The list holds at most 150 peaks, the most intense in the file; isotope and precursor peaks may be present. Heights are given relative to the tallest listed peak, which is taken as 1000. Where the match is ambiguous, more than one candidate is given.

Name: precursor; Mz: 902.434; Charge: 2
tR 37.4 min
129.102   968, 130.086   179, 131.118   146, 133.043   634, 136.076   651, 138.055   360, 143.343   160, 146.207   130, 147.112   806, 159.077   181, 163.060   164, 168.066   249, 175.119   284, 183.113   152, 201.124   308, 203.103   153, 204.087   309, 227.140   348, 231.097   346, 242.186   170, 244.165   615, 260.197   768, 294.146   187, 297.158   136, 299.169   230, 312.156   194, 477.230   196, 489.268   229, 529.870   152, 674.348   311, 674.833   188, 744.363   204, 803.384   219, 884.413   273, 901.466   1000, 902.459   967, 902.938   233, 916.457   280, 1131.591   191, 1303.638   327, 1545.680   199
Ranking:
1. [Acetyl]-ALC[Carbamidomethyl]NGDSKLENAGGDLK, 99%
Mods: acetylation on the N-terminus and carbamidomethylation on C3
Molecular formula: C73H122N22O29S
Explained intensity: 39%
From protein: GMP synthase [glutamine-hydrolyzing] (GMPS, P49915)
Position in protein: 2-18
Observed mass: 1802.853 Da
Order not fixed by the main ion series: A1-L2, C3-N4, G5-D6, S7-K8, N11-A12, G13-D15
Explained peaks:
- y1, 147.112
- y2, 260.197
- y5, 489.268
- y7, 674.348
- y8, 803.384
- y9, 916.457
- y11, 1131.591
- y13, 1303.638
- b2, 227.140
- y1-H2O, 129.102
- y1-NH3, 130.086
- y2-H2O, 242.186
- immonium C(cam), 133.043

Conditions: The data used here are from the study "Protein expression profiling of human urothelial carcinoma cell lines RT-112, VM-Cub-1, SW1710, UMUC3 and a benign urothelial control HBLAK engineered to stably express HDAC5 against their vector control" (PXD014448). Sampled organism(s): Homo sapiens. Sample details: strain: UM-UC-3; material: cultured cells; genotype: empty vector control; health: urothelial carcinoma; medium: DMEM GlutaMAX with 10% fetal calf serum. Proteolysis: trypsin. Instrument and fragmentation method: Q Exactive, HCD.